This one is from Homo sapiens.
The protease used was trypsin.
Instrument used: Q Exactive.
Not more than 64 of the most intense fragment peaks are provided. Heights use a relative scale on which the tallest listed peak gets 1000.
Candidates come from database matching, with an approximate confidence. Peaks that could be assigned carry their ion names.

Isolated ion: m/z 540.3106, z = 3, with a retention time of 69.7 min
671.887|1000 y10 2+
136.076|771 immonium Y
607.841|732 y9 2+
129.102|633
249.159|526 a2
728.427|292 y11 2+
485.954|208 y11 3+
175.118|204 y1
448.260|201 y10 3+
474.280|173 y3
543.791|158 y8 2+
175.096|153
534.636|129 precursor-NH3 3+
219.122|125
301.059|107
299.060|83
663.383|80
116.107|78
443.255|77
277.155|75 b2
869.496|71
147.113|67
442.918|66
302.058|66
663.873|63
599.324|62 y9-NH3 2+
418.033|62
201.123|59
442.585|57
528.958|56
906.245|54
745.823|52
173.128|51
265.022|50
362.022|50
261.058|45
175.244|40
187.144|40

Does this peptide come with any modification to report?
No.

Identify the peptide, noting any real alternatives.
YLKKNNLRDWLR
Estimated confidence: 99%